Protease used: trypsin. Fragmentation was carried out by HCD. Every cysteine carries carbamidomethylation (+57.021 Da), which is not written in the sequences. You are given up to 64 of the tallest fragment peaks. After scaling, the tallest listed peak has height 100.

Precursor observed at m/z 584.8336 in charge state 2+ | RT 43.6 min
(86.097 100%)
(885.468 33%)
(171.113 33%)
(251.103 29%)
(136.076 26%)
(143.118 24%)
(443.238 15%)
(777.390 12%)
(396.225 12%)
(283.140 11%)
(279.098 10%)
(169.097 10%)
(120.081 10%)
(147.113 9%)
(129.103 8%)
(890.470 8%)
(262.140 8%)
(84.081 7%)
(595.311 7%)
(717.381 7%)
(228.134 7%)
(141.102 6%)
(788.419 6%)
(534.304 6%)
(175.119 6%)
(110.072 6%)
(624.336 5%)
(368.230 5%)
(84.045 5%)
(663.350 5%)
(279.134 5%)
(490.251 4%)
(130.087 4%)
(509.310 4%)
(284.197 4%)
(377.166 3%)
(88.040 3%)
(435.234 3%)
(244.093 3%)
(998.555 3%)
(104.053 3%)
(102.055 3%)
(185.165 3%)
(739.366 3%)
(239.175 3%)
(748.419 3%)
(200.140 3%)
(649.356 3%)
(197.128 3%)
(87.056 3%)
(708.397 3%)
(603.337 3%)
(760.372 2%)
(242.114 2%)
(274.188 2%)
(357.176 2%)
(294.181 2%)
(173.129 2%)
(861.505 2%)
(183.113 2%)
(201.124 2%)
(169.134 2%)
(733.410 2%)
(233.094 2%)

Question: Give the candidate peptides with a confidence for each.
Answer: AVIPANLIDDK - high

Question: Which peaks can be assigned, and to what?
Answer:
84.081	immonium K-17
86.097	immonium L/I
87.056	immonium N
88.040	immonium D
129.103	y1-18
130.087	y1-17
141.102	int. PA-28
143.118	a2
147.113	y1
169.097	int. PA
171.113	b2
200.140	int. NL-28
228.134	int. NL
262.140	y2
283.140	int. PAN
284.197	b3
377.166	y3
396.225	int. IPAN
443.238	y8^2
490.251	y4
509.310	int. PANLI
603.337	y5
624.336	int. PANLID
717.381	y6
788.419	y7
885.468	y8
998.555	y9

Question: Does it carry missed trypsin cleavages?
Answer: No.

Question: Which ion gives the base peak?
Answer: The peak at m/z 86.097 belongs to immonium L/I, i.e. the immonium ion of leucine or isoleucine.

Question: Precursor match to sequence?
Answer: Referenced to the computed m/z of 584.8322, the error is +2.3 ppm.